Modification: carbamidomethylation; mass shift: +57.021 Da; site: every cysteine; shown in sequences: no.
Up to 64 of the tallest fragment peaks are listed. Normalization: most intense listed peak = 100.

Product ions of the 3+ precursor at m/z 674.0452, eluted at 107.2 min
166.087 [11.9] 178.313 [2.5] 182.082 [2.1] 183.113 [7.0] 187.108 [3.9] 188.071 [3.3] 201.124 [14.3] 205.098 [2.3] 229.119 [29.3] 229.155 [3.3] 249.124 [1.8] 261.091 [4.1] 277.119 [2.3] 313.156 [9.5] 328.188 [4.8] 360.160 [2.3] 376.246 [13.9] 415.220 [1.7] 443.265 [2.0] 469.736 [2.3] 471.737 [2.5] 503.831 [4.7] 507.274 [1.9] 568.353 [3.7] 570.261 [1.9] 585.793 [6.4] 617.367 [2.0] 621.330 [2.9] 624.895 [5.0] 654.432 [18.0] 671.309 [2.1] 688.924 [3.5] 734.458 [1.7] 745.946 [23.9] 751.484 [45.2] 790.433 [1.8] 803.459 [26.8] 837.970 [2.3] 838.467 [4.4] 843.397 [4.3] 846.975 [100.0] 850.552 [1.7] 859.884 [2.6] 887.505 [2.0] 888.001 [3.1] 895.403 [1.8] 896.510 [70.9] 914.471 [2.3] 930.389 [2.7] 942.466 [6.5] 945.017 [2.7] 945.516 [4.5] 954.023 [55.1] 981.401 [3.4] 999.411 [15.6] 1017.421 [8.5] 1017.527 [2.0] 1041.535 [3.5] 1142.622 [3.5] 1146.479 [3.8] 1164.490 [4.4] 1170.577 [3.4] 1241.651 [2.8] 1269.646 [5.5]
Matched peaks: 654.432 [y6], 751.484 [y7], 376.246 [y7 2+], 850.552 [y8], 503.831 [y9 2+], 568.353 [y10 2+], 624.895 [y11 2+], 688.924 [y12 2+], 745.946 [y13 2+], 803.459 [y14 2+], 846.975 [y15 2+], 896.510 [y16 2+], 954.023 [y17 2+], 229.119 [b2], 328.188 [b3], 415.220 [b4], 1170.577 [b10], 585.793 [b10 2+], 1269.646 [b11], 945.017 [b17 2+], 734.458 [y7-NH3], 837.970 [y15-H2O 2+], 887.505 [y16-H2O 2+], 888.001 [y16-NH3 2+], 945.516 [y17-NH3 2+], 201.124 [a2], 1241.651 [a11], 187.108 [internal VS], 838.467 [y15-H2O 2+ isotope]
Candidate peptides:
1) LDVSDNQLERVPPVIRGL	0.99
Modifications: none | Theoretical neutral mass: 2019.1113 Da | Species: Homo sapiens | Specificity: one end was not made by the enzyme | Residues whose order the peaks leave open: P13-G17

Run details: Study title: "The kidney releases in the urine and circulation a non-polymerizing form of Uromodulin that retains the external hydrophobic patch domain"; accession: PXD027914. Origin (species): Homo sapiens. Conditions of this sample: method: Orbitrap Fusion Lumos, chymotrypsin digest, EThcD. Digestion was done with chymotrypsin. Method used for fragmentation: HCD.